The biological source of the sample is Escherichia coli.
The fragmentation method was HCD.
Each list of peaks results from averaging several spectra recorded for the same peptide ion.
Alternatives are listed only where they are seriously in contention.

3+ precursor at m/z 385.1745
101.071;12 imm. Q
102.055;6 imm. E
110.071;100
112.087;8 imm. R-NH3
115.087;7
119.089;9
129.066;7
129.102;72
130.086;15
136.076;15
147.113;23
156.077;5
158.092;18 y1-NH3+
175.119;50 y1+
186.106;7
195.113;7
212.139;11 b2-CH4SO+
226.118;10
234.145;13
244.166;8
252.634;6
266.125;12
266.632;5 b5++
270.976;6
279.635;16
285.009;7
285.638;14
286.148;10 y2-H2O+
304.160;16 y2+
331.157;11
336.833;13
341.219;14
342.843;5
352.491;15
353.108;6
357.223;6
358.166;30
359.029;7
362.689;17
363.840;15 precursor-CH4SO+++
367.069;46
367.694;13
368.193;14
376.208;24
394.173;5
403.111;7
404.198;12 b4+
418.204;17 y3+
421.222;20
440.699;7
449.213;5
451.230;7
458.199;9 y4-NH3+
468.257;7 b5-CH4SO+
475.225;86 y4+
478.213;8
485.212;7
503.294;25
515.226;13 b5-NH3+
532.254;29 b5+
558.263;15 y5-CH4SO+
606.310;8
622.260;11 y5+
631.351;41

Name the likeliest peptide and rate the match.
KM[Oxidation]AGQM[Oxidation]GNER
Reliability: 99%

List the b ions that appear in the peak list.
b4 and b5.

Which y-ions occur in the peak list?
y1, y2, y3, y4 and y5.